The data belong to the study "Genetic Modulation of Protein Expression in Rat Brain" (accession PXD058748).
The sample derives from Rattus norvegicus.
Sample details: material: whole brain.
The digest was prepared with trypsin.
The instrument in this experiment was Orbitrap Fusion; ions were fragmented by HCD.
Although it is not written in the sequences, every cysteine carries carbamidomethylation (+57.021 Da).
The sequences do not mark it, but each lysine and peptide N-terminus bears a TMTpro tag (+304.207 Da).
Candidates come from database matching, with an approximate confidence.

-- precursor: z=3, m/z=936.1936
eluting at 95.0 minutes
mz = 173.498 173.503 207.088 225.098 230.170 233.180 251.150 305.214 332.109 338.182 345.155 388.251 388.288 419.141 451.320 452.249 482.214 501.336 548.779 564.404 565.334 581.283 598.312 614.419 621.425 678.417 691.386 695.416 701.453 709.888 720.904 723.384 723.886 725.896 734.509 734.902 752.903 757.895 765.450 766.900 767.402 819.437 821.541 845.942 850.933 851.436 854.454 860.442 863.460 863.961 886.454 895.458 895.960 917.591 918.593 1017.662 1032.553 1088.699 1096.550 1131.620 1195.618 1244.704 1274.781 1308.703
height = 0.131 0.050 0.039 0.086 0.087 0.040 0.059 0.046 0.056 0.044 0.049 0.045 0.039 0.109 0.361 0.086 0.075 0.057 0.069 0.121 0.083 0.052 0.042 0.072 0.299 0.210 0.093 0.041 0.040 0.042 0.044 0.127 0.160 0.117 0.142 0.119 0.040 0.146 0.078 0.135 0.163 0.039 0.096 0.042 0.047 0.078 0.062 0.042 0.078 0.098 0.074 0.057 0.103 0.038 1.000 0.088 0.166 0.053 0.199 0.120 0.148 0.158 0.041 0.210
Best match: M[Oxidation]LISSEDVLHSWAVPSLGLK - 99%
Modifications: oxidation on M1
Chemical formula: C115[13C]14H210N26[15N]4O36S
Calculated monoisotopic mass: 2805.5596 Da
Error: -0.2 ppm
Protein match: Cytochrome c oxidase subunit 2 (Mt-co2, P00406)
Residues: 152-171
Observed mass: 2805.559 Da
Fragment annotation: y6 918.593, y1 451.320, y3 621.425, b3 678.417, b9 1308.703, b7 1096.550, b7-CH4SO 1032.553, b11(2+) isotope 767.402, b10(2+) isotope 723.886, b9-CH4SO 1244.704, b8 1195.618, b11-H2O(2+) 757.895, y4 734.509, b11(2+) 766.900, b10(2+) 723.384, y2 564.404, b8-CH4SO 1131.620, internal SSED 419.141, b13(2+) isotope 895.960, y5 821.541, y7 1017.662, b1 452.249, internal HS 225.098, b2 565.334, b12-H2O(2+) isotope 851.436, b4 765.450, internal HSWA 482.214, b13-H2O(2+) 886.454, b3-CH4SO 614.419, internal LH 251.150, b2-CH4SO 501.336, b13(2+) 895.458, internal SED 332.109, y8 1088.699, internal SWA 345.155, b12-H2O(2+) 850.933, intact tag 305.214, internal LHS 338.182, y9 1274.781, b4-CH4SO 701.453, internal HS-H2O 207.088